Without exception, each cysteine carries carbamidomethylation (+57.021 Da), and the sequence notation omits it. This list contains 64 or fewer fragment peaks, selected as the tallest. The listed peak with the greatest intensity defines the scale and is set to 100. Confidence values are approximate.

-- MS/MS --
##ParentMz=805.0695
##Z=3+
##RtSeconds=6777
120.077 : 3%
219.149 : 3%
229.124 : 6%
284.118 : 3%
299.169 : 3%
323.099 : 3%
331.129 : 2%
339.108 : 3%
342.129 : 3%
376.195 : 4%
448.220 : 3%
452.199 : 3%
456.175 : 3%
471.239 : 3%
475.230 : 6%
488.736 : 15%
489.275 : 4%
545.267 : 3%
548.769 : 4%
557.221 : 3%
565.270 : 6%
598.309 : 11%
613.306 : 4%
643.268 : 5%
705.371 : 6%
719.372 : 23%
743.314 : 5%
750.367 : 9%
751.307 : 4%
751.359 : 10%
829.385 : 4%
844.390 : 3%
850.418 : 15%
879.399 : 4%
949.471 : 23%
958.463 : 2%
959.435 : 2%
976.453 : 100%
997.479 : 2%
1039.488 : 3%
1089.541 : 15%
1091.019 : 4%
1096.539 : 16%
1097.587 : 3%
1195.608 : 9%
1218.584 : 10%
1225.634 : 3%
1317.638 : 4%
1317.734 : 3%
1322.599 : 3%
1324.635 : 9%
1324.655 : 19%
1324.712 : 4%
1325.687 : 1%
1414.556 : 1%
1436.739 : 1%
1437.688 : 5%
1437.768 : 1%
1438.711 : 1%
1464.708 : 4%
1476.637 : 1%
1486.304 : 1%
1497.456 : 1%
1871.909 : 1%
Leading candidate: AQDHLGEVVFVELPEDNTSVSK
Probability: 90%
PTMs: none; Calculated monoisotopic mass: 2412.1809 Da; Precursor mass error: +2.4 ppm; Cleavages seen: 10 of 21; Measured neutral mass: 2412.187 Da; Specificity: one end was not made by the enzyme
Fragment assignments: 976.453 y9 | 719.372 b13++ | 949.471 b9 | 1324.655 b12 | 1096.539 b10 | 1089.541 y10 | 850.418 b8 | 488.736 y9++ | 598.309 b11++ | 1218.584 y11 | 1195.608 b11 | 750.367 y7 | 565.270 b5 | 548.769 b10++ | 879.399 y8 | 1317.638 y12 | 1464.708 y13 | 342.129 internal PED | 456.175 internal PEDN | 545.267 y10++ | 557.221 internal PEDNT | 959.435 y9-NH3 | 997.479 b18++

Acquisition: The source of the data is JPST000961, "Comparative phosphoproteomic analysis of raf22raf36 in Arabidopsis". The specimen is from Arabidopsis thaliana. The study examines how the Raf-like kinases Raf36 and Raf22, which act downstream of SnRK2 kinases, shape abscisic acid (ABA) signalling in Arabidopsis. Phosphoproteomes of wild-type and raf22raf36-1 double mutant plants were compared to find proteins phosphorylated downstream of these kinases. Protease used: trypsin. Spectra were acquired on TripleTOF 5600.